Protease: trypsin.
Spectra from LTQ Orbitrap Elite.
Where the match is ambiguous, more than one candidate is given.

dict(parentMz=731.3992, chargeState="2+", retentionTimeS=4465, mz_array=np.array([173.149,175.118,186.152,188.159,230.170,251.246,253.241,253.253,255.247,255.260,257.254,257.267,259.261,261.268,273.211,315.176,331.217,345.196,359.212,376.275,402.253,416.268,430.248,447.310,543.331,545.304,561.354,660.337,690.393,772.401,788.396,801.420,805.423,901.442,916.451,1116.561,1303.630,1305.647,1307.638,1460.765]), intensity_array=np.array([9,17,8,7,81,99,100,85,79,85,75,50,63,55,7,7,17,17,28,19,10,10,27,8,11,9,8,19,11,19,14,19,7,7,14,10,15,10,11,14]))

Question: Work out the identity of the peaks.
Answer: {"376.275": "y1 +K[TMT6plex]", "447.310": "y2 +A", "561.354": "y3 +N", "690.393": "y4 +E", "805.423": "y5 +D", "359.212": "b1 +[TMT6plex]-E", "430.248": "b2 +A", "543.331": "b3 +L", "772.401": "b5 +ND", "901.442": "b6 +E", "788.396": "y5-NH3", "331.217": "a1", "402.253": "a2", "230.170": "whole tag"}

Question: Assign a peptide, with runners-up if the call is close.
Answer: [TMT6plex]-EALNDENAK[TMT6plex]
Assignment confidence: 99%